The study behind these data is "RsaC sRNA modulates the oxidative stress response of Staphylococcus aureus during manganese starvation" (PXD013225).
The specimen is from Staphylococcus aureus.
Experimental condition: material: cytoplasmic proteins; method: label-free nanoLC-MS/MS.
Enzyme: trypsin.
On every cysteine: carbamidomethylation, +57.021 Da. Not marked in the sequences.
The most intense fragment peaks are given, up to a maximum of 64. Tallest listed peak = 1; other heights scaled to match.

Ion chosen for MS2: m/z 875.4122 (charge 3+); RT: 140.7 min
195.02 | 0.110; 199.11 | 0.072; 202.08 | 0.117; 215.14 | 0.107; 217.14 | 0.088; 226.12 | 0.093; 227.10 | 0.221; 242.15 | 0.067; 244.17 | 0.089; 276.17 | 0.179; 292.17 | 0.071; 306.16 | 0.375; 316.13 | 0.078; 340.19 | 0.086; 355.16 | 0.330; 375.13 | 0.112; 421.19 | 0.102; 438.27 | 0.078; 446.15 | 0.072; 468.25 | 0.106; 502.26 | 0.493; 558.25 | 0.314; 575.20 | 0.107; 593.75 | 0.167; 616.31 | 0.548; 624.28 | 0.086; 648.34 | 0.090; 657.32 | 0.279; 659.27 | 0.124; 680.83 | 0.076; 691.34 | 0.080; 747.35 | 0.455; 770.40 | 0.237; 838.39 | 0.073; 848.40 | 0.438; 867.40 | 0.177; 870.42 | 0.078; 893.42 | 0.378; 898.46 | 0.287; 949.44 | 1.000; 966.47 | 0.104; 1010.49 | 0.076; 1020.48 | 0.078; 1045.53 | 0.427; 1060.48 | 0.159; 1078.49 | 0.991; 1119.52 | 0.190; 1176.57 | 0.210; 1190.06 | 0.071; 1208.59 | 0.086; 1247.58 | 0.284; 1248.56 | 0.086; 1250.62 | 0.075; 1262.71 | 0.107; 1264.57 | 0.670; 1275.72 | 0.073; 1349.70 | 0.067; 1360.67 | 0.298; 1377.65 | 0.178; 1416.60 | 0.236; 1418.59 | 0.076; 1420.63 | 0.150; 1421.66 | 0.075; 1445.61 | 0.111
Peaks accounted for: y2+ +TR at 276.17, y4+ +PE at 502.26, y5+ +N at 616.31, y6+ +M at 747.35, y7+ +T at 848.40, y8+ +T at 949.44, y9+ +E at 1078.49, y10+ +W at 1264.57, y11+ +L at 1377.65, b2+ +YK at 292.17, b6+ at 648.34, b8+ +MN at 893.42, b10+ +PE at 1119.52, b11+ +Q at 1247.58, b12+ +L at 1360.67, b12++ at 680.83, b14++ +WE at 838.39, y9-H2O+ at 1060.48, PE-CO internal at 199.11, PE internal at 227.10, QL internal at 242.15, WE internal at 316.13, PEQ internal at 355.16, EMN internal at 375.13, PEQL internal at 468.25
Shortlist: {"YKGLGEMNPEQLWETTMNPETR": "99%"}
Molecular formula: C113H174N30O38S2; Theoretical neutral mass: 2623.2047 Da; Bond coverage: 13 of 21; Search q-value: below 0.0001; Measured neutral mass: 2623.215 Da; Stretches of unproven order: Y1-K2, G3-E6, M7-N8, P9-E10, P19-E20, T21-R22